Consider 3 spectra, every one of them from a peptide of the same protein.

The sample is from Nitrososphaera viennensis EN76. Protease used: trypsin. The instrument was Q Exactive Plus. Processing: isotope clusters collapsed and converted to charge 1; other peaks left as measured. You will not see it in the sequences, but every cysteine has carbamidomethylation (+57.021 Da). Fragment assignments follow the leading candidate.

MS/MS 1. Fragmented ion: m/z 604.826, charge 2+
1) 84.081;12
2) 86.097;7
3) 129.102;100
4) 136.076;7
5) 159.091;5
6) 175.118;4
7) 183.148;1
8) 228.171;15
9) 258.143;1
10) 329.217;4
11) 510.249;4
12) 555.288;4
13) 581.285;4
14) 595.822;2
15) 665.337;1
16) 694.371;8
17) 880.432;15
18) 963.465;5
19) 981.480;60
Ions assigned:
84.08 → imm K-17
86.10 → imm L/I
175.12 → y1
228.17 → b2
258.14 → b5^2+
329.22 → b3
510.25 → y4
555.29 → y10^2+
581.29 → y5
595.82 → precursor-18^2+
694.37 → y6
880.43 → y8
963.47 → y9-18
981.48 → y9
Putative IDs:
1. VKTGELAGFMR, 0.99

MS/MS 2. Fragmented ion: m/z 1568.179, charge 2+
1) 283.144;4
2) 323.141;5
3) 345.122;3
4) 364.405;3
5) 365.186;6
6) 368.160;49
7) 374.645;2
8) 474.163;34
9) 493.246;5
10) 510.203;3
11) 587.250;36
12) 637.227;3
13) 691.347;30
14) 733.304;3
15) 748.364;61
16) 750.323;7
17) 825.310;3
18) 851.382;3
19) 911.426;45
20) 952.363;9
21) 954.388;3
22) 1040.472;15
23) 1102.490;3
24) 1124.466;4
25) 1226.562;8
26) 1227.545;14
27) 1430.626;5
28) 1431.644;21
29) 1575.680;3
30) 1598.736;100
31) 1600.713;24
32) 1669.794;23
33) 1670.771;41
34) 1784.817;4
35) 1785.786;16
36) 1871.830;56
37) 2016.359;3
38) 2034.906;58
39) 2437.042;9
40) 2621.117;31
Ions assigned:
345.12 → internal-PSC
365.19 → y3
368.16 → b3
474.16 → internal-PSCE
493.25 → y5
587.25 → internal-PSCEI
691.35 → y7
748.36 → y8
911.43 → y9
1040.47 → y10
1226.56 → y11
1430.63 → y13
1598.74 → y15
1669.79 → y16
1784.82 → y17
1871.83 → y18
2034.91 → y19
2437.04 → y22
2621.12 → y24
Putative IDs:
1. GFYFPSCEIYSDAPAGFWEYGPTGASMK, 0.99

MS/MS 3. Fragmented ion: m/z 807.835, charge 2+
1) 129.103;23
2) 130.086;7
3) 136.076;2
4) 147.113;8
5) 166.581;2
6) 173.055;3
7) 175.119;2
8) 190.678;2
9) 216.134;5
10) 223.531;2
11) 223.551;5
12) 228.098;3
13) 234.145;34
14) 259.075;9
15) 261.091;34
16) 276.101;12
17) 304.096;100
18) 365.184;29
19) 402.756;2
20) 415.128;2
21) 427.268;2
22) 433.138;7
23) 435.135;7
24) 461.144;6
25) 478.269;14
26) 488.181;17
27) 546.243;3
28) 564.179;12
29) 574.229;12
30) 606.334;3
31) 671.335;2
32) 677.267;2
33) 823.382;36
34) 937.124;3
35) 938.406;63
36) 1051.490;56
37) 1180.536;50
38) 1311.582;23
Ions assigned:
129.10 → y1-18
130.09 → y1-17
147.11 → y1
173.06 → b2
216.13 → y2-18
234.15 → y2
261.09 → internal-ME
276.10 → a3
304.10 → b3
365.18 → y3
435.14 → b4
461.14 → internal-DGCQ
478.27 → y4
564.18 → b5
606.33 → y5
677.27 → b6
823.38 → y7
938.41 → y8
1051.49 → y9
1180.54 → y10
1311.58 → y11
Putative IDs:
1. DGMMEIDGCQIMSK, 0.99

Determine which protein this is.
glycine--tRNA ligase (glyS, A0A060HNI3).

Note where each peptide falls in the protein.
GFYFPSCEIYSDAPAGFWEYGPTGASMK (43-70), DGMMEIDGCQIMSK (85-98), VKTGELAGFMR (504-514).

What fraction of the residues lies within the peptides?
53 of the 520 residues, or 10%.